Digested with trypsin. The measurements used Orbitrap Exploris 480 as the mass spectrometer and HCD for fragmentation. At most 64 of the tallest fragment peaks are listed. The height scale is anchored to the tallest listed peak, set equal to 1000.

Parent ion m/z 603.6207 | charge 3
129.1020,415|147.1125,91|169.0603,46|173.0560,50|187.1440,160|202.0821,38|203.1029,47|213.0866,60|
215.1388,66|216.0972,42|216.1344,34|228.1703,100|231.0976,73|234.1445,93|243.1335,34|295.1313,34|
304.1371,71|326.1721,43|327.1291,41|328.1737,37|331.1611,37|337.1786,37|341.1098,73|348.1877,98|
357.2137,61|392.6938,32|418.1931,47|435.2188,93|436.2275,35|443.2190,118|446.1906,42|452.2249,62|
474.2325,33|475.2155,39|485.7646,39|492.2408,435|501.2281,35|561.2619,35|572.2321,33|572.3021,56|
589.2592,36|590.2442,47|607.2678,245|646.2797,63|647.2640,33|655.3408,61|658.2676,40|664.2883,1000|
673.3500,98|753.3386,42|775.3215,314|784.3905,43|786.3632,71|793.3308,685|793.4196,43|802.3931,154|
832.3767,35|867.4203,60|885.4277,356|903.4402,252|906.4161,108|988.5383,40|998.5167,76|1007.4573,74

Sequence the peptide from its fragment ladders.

Taking the precursor at m/z 603.6207 with its charge of 3+, we get a neutral mass of 1807.840 Da.

Start at 19.018 (water plus a proton) and follow the y series from the C-terminus:
y1 147.1125: +128.0947 = K
y2 234.1445: +87.0320 = S
y3 348.1877: +114.0432 = N
y4 435.2188: +87.0311 = S
y5 492.2408: +57.0220 = G
y6 607.2678: +115.0270 = tentatively D
y7 664.2883: +57.0205 = G
y8 793.3308: +129.0425 = E
y9 906.4161: +113.0853 = L/I
y10 1007.4573: +101.0412 = T
MH+ minus the last y ion: 801.39 = an unassigned stretch

b series from the N-terminal end, starting value H+ (1.007):
b2 228.1703: +227.1630 = tentatively K + V, order unknown
b3 357.2137: +129.0434 = E
b5 572.3021: +215.0884 = tentatively N + T, or Q + S, order unknown
b6 673.3500: +101.0479 = T
b7 802.3931: +129.0431 = E
b8 903.4402: +101.0471 = T

That gives <gap 227.1630>E<gap 215.0884>TETLEG<gap 115.0270>GSNSK; these steps do not settle the rest. Mass does not tell L from I, so L stands for either.

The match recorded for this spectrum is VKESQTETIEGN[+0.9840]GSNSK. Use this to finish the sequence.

VK accounts for the 227.1630 gap (calc. 227.163).
SQ accounts for the 215.0884 gap (calc. 215.091).
N[+0.9840] accounts for the 115.0270 gap (calc. 115.027).
Peptide mass: 1807.844 Da (calculated).

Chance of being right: 0.98
Peak labels:
129.1020: y1-H2O
147.1125: y1
173.0560: int. GN[+0.9840]
187.1440: int. TI-CO
202.0821: int. SN
203.1029: int. TE-CO
213.0866: int. TE-H2O
215.1388: int. TI
216.0972: int. SQ
216.1344: y2-H2O
228.1703: b2
231.0976: int. TE
234.1445: y2
243.1335: int. IE
295.1313: y6-H2O++
304.1371: y6++
328.1737: b6-H2O++
331.1611: y3-NH3
337.1786: b6++
348.1877: y3
357.2137: b3
392.6938: b7-H2O++
418.1931: y4-NH3
435.2188: y4
443.2190: b8-H2O++
446.1906: int. ESQT
452.2249: b8++
474.2325: y5-H2O
475.2155: y5-NH3
492.2408: y5
572.3021: b5
589.2592: y6-H2O
590.2442: y6-NH3
607.2678: y6
646.2797: y7-H2O
647.2640: y7-NH3
655.3408: b6-H2O
664.2883: y7
673.3500: b6
775.3215: y8-H2O
793.3308: y8
802.3931: b7
885.4277: b8-H2O
903.4402: b8
906.4161: y9
998.5167: b9-H2O
1007.4573: y10